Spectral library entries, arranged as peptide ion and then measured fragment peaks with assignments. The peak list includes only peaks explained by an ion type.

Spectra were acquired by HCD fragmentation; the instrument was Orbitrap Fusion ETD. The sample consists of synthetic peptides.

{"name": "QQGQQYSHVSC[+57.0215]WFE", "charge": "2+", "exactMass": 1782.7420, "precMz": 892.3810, "data": [[101.071, 12, "a1"], [120.081, 78, "F immonium"], [133.043, 12, "C(cam) immonium"], [148.061, 13, "y1"], [159.091, 100, "W immonium"], [239.113, 21, "b2-H2O"], [240.097, 51, "b2-NH3"], [248.071, 25, "SC[+57.0215] internal"], [257.124, 35, "b2"], [295.128, 63, "y2"], [297.120, 24, "b3-NH3"], [306.160, 25, "WF-CO internal"], [314.146, 31, "b3"], [319.122, 22, "C[+57.0215]W-CO internal"], [334.154, 21, "WF internal"], [347.119, 24, "C[+57.0215]W internal"], [425.177, 13, "b4-NH3"], [434.148, 24, "SC[+57.0215]W internal"], [470.212, 10, "b8-H2O(2+)"], [481.205, 12, "y3"], [519.744, 20, "b9-H2O(2+)"], [553.235, 34, "b5-NH3"], [563.259, 27, "b10-H2O(2+)"], [643.272, 45, "b11-H2O(2+)"], [716.288, 10, "b6-NH3"], [736.312, 9, "b12-H2O(2+)"], [883.380, 36, "parent-H2O(2+)"], [939.407, 20, "b8-H2O"], [940.398, 24, "b8-NH3"], [1038.471, 28, "b9-H2O"], [1039.452, 38, "b9-NH3"], [1051.427, 22, "y8"], [1056.491, 11, "b9"], [1126.483, 28, "b10-NH3"], [1143.502, 12, "b10"], [1214.502, 8, "y9"], [1286.531, 39, "b11-NH3"], [1472.627, 10, "b12-NH3"], [1527.620, 20, "y12"]]}
Estimated confidence: 99%